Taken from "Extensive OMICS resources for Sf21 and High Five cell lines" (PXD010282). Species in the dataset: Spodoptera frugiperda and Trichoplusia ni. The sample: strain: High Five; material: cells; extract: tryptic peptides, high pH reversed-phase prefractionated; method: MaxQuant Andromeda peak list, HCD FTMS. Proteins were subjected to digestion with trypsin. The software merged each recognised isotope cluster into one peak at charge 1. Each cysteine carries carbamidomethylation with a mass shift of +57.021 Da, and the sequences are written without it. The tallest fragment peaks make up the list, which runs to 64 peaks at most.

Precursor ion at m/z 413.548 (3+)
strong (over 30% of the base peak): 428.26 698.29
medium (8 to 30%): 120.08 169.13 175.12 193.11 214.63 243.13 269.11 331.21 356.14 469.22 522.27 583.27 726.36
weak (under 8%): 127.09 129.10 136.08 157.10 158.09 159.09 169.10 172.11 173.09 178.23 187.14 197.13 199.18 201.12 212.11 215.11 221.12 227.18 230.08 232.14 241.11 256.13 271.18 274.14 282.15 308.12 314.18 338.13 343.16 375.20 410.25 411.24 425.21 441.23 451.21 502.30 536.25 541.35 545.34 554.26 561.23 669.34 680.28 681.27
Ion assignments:
  175.12 y1
  232.14 y2
  331.21 y3
  428.26 y4
  214.63 y4++
  541.35 y5
  271.18 y5++
  269.11 b2
  356.14 b3
  469.22 b4
  583.27 b5
  698.29 b6
  158.09 y1-NH3
  215.11 y2-NH3
  314.18 y3-NH3
  410.25 y4-H2O
  411.24 y4-NH3
  338.13 b3-H2O
  451.21 b4-H2O
  680.28 b6-H2O
  681.27 b6-NH3
  241.11 a2
  441.23 a4
  129.10 internal VG-CO
  157.10 internal VG
  169.13 internal PV-CO
  197.13 internal PV
  201.12 internal SI
  230.08 internal ND
  343.16 internal IND
Possible identities: {"HMSINDLPVGR": 0.99}
Chemical formula: C52H87N17O16S | Theoretical neutral mass: 1237.6237 Da | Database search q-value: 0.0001 | Source protein: thioredoxin-dependent peroxiredoxin (LOC113495017, A0A7E5VM30) | Protein positions: 167-177 | Precursor neutral mass: 1237.622 Da